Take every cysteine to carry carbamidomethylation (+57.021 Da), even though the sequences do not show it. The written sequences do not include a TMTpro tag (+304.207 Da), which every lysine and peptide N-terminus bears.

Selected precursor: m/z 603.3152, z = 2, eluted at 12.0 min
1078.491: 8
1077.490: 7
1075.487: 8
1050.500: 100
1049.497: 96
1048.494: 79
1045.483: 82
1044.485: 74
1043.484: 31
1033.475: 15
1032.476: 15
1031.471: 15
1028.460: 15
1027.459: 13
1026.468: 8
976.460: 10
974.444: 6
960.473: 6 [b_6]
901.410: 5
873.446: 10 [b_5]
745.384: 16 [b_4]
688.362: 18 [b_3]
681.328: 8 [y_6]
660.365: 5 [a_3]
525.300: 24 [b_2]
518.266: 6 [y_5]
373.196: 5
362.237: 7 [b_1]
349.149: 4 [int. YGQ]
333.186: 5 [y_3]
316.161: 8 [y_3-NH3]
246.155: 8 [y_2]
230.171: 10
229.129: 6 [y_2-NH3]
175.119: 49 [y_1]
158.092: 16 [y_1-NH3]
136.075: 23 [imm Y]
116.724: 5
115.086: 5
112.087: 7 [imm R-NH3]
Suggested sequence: GYYGQSAR, near certain, 99%
Mods: only the fixed ones
Formula: C47[13C]7H81N13[15N]2O16
Monoisotopic mass: 1204.6161 Da
Intensity explained: 27%
Cleavages seen: 7 of 7
Protein: Tight junction protein 2 (TJP2, Q9UDY2)
Protein's organism: Homo sapiens
Order not shown by the fragments: none

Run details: The sample originates from Homo sapiens. The digesting enzyme was trypsin. Note that fragmentation was by HCD.